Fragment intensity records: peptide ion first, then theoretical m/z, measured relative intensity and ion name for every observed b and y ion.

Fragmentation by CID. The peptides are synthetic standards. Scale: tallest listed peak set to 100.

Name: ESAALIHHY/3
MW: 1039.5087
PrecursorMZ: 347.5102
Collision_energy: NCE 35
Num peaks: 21
182.081 3 y1
217.082 1 b2
228.603 1 y3 2+
285.145 30 y4 2+
288.119 1 b3
319.140 1 y2
341.687 100 y5 2+
359.156 1 b4
361.695 1 b7 2+
377.206 79 y6 2+
412.724 82 y7 2+
430.225 1 b8 2+
456.199 18 y3
456.240 18 y8 2+
472.240 1 b5
569.283 2 y4
585.324 1 b6
682.367 1 y5
722.383 1 b7
753.404 1 y6
824.441 1 y7

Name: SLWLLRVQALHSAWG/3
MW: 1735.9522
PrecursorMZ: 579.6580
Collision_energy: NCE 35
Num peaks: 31
201.123 5 b2
262.119 5 y2
279.127 1 y5 2+
333.156 1 y3
371.188 2 y7 2+
385.240 4 b6 2+
387.203 6 b3
420.188 4 y4
435.217 3 y8 2+
484.751 5 y9 2+
500.287 6 b4
534.322 10 b9 2+
557.247 32 y5
613.371 3 b5
619.344 19 y11 2+
659.393 2 b11 2+
670.331 3 y6
675.886 23 y12 2+
738.428 40 b13 2+
741.368 4 y7
768.925 100 y13 2+
769.472 100 b6
825.467 1 y14 2+
831.467 26 b14 2+
868.540 1 b7
869.426 1 y8
968.495 3 y9
996.599 1 b8
1067.636 1 b9
1180.720 1 b10
1237.680 1 y11

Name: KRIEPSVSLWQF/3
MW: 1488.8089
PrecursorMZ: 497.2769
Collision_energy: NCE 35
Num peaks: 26
143.105 1 b2 2+
166.086 33 y1
264.169 1 b4 2+
285.203 1 b2
294.145 4 y2
356.211 1 b6 2+
398.287 1 b3
405.745 4 b7 2+
449.261 2 b8 2+
480.224 4 y3
505.803 7 b9 2+
527.330 1 b4
593.308 1 y4
598.843 41 b10 2+
624.383 1 b5
662.872 100 b11 2+
680.340 1 y5
681.364 1 y11 2+
711.415 1 b6
779.409 1 y6
810.483 1 b7
866.441 1 y7
897.515 1 b8
963.493 1 y8
1010.599 1 b9
1196.679 1 b10

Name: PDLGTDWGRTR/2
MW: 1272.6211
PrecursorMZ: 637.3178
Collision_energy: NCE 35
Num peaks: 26
213.087 1 b2
276.167 1 y2
326.171 2 b3
338.188 9 y5 2+
383.193 1 b4
395.701 1 y6 2+
432.268 1 y3
446.225 1 y7 2+
474.736 2 y8 2+
484.240 1 b5
489.289 1 y4
499.738 1 b9 2+
531.278 100 y9 2+
550.262 1 b10 2+
588.791 2 y10 2+
599.267 21 b6
675.369 28 y5
785.346 1 b7
790.395 1 y6
842.368 1 b8
891.443 1 y7
948.465 1 y8
998.469 1 b9
1061.549 1 y9
1099.517 2 b10
1176.576 1 y10